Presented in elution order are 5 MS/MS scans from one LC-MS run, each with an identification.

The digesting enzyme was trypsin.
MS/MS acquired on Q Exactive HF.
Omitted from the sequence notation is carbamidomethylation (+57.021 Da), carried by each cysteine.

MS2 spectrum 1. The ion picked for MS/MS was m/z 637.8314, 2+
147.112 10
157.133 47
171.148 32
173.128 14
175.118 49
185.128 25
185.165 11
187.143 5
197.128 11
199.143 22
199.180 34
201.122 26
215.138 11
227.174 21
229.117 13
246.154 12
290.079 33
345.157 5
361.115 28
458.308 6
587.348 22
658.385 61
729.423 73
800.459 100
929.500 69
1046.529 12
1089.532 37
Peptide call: ALCEAAAELVAR via the M+1 peak
Chance of being right: 99%
Formula: C53H92N16O18S
Calculated mass: 1272.6496 Da
Peak identities: y8+ (800.46); y7+ (729.42); y9+ (929.50); y6+ (658.39); y1+ (175.12); a2+ (157.13); y10+ (1089.53); int. CE (290.08); int. CEA (361.12); b2+ (185.13); y5+ (587.35); y2+ (246.15); y4+ (458.31); b3+ (345.16)

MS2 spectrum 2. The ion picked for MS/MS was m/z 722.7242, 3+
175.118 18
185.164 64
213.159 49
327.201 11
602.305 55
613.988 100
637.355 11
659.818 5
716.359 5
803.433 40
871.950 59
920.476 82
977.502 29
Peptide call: VLNPPLTLN(deam)ERDGLTASAQR
Chance of being right: 90%
Formula: C92H156N28O32
Calculated mass: 2165.1440 Da
Precursor error: +3.1 ppm
Peak identities: y17+++ (613.99); y17++ (920.48); a2+ (185.16); y16++ (871.95); y11++ (602.31); b2+ (213.16); y8+ (803.43); y18++ (977.50); y1+ (175.12); b3+ (327.20); int. PPLTLN(deam) (637.36); y12++ (659.82); y13++ (716.36)

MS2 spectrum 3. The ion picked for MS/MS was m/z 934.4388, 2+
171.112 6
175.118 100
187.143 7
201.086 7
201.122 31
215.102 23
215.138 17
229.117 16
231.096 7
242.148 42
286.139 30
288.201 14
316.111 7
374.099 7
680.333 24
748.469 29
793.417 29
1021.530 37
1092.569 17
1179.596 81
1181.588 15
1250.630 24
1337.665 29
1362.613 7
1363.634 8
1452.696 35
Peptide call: VDAEDSASADILNDYIR via the M+1 peak
Chance of being right: 99%
Formula: C78H123N21O32
Calculated mass: 1865.8643 Da
Peak identities: y1+ (175.12); y10+ (1179.60); y8+ (1021.53); y13+ (1452.70); int. DI-CO (201.12); b3+ (286.14); y6+ (793.42); y12+ (1337.67); y5+ (680.33); y11+ (1250.63); b2+ (215.10); y9+ (1092.57); int. DI (229.12); y2+ (288.20); int. DAE (316.11); int. AE (201.09)

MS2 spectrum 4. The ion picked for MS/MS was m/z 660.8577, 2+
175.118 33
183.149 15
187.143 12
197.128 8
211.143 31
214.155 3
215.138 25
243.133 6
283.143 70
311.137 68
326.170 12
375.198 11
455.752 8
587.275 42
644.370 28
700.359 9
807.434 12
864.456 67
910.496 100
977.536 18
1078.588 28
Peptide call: YFVPIIPDEAR via the M+1 peak
Chance of being right: 99%
Formula: C63H94N14O17
Calculated mass: 1318.6921 Da
Peak identities: y8+ (910.50); a2+ (283.14); b2+ (311.14); y5+ (587.28); y1+ (175.12); int. PI (211.14); int. PI-CO (183.15); int. IPD (326.17); y3+ (375.20); y6+ (700.36); int. VP (197.13); y8++ (455.75)

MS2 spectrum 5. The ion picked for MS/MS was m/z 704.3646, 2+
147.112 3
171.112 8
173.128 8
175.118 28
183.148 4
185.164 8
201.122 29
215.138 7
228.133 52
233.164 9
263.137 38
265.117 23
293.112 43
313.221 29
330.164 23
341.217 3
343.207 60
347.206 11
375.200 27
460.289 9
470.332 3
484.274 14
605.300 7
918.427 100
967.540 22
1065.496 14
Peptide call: IGGLFPTDFDPAR via the M+2 peak
Chance of being right: 99%
Formula: C65H96N16O19
Calculated mass: 1404.7038 Da
Peak identities: y8+ (918.43); y3+ (343.21); b3+ (228.13); a4+ (313.22); y1+ (175.12); int. GGLF (375.20); y9+ (1065.50); b2+ (171.11); y5+ (605.30); b4+ (341.22)